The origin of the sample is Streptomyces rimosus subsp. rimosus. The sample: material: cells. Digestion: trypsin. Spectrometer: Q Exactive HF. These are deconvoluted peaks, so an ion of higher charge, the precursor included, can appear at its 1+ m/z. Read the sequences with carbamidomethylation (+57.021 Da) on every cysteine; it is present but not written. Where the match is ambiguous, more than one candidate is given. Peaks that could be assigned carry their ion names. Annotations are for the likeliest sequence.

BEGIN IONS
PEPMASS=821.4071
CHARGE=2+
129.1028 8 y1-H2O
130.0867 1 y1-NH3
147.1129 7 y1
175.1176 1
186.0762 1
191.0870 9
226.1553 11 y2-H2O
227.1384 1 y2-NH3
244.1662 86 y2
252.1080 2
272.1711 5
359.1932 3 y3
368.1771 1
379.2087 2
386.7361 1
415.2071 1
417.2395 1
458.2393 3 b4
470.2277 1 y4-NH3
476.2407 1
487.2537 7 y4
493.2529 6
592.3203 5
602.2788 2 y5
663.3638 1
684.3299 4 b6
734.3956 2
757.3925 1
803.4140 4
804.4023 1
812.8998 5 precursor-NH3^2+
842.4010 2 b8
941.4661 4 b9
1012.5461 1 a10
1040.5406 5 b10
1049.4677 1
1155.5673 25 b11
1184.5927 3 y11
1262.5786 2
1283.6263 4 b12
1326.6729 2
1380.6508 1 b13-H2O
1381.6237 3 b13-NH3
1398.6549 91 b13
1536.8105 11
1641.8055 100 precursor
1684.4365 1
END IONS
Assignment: VSDRPEGTVVDQDPK
Conf.: 99%
Elemental formula: C68H112N20O27 | Error: -0.6 ppm | Protein match: non-specific serine/threonine protein kinase (pknB1, A0ABY3Z2C0) | Neutral mass: 1640.800 Da | Stretches of unproven order: V1-R4, P5-E6, G7-T8